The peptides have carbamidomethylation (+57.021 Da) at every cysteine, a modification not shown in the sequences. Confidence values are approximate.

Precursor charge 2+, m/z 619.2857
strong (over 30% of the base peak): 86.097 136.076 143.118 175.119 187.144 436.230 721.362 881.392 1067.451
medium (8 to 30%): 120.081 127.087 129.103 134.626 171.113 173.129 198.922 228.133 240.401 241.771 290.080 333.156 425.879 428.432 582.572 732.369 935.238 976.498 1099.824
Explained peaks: y9 at 1067.45 | a2 at 143.12 | imm. L/I at 86.10 | y3 at 436.23 | y6 at 721.36 | y1 at 175.12 | y7 at 881.39 | b3 at 228.13 | b2 at 171.11 | imm. F at 120.08 | int EC at 290.08
Sequence: AVGECGLDFNR, probability 0.99
Modifications: only the fixed ones
Molecular formula: C51H80N16O18S
Error: +0.9 ppm
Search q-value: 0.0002
Observed mass: 1236.557 Da

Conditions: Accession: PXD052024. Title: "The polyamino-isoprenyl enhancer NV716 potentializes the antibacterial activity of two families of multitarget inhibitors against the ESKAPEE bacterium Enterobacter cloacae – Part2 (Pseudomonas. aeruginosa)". Species of origin: Pseudomonas aeruginosa BWHPSA046. Experimental condition: strain: PAO1; material: total cell lysate; extract: streptavidin enrichment of desthiobiotin-clicked proteins. For digestion, trypsin was used. The spectra were recorded on Q Exactive Plus. Multiply charged fragments may be listed at their singly charged m/z, since the data were charge-deconvoluted.